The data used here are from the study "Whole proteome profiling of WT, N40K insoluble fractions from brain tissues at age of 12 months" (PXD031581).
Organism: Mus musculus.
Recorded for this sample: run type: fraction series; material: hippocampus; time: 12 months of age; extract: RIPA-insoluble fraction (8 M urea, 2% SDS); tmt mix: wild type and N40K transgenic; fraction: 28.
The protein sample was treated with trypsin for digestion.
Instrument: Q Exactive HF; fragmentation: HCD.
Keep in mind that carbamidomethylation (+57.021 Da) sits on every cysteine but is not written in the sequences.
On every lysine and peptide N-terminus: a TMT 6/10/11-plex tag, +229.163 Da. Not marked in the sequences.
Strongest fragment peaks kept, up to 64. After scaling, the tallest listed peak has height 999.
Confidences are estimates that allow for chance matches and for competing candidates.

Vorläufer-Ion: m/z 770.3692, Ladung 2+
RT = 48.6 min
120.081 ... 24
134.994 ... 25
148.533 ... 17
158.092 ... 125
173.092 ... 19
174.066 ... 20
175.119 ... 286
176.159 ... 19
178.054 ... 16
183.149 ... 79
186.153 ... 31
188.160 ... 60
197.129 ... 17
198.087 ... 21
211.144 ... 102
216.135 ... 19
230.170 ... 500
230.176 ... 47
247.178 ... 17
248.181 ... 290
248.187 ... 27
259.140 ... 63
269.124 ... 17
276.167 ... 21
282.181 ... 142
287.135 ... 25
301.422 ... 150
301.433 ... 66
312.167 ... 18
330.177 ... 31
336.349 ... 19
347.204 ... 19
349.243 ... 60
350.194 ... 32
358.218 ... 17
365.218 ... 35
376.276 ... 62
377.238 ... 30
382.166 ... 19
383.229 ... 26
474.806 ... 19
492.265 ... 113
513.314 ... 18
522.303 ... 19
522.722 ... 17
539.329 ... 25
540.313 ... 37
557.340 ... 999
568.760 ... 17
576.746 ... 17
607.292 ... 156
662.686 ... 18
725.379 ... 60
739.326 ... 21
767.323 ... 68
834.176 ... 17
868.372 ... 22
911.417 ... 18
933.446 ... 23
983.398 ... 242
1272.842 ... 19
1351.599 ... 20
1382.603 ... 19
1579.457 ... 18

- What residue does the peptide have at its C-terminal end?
  R = arginine.

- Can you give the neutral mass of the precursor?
  1538.724 Da. Working: subtract the proton mass 1.00728 from the m/z, then multiply by 2.

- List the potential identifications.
  FDDCTDPLATR
Confidence: 99%

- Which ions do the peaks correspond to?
  175.119: y1+, 276.167: y2+, 347.204: y3+, 557.340: y5+, 933.446: y8+, 377.238: b1+, 492.265: b2+, 607.292: b3+, 767.323: b4+, 868.372: b5+, 983.398: b6+, 158.092: y1-NH3+, 259.140: y2-NH3+, 330.177: y3-NH3+, 539.329: y5-H2O+, 540.313: y5-NH3+, 349.243: a1+, 739.326: a4+, 173.092: int(AT), 183.149: int(PL-CO), 211.144: int(PL), 282.181: int(PLA), 383.229: int(PLAT), 120.081: imm(F), 230.170: tag ion

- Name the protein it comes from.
  Probable ATP-dependent RNA helicase DHX35 (Dhx35, A2ACQ1), residues 138 to 148.

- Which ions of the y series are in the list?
  y1, y2, y3, y5 and y8.